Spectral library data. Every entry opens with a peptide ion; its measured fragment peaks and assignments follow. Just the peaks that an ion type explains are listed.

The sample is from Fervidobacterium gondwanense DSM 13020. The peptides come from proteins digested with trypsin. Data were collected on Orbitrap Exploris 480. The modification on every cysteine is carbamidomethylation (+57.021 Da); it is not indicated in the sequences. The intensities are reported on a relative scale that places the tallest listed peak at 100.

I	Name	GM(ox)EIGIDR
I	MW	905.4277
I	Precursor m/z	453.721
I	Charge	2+
mass/charge	Intensity [%]	assignment
702.376	95.5	y6
684.367	16.8	y6-H2O
573.333	54.3	y5
460.252	100.0	y4
425.217	5.0	y7²⁺
421.722	28.6	p-CH4SO²⁺
403.228	5.9	y3
393.214	6.5	y7-CH4SO²⁺
334.108	28.8	b3
290.146	10.1	y2
277.087	5.0	int(M(ox)E)
273.120	15.2	y2-NH3
270.109	20.1	b3-CH4SO
205.065	55.2	b2
175.119	47.0	y1
141.066	38.9	b2-CH4SO
Estimated confidence: very strong

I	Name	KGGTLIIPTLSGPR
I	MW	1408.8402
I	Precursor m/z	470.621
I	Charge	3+
mass/charge	Intensity [%]	assignment
727.408	100.0	y7
709.401	32.4	y7-H2O
683.445	27.1	b7
630.359	27.5	y6
570.362	90.3	b6
552.344	13.4	b6-H2O
542.365	17.4	a6
529.308	25.3	y5
457.279	28.9	b5
439.270	8.4	b5-H2O
416.225	39.2	y4
399.198	9.6	y4-NH3
364.209	9.4	y7²⁺
329.193	11.2	y3
199.108	11.8	int(PT)
181.098	7.3	int(PT-H2O)
171.113	8.3	int(PT-CO)
Estimated confidence: very strong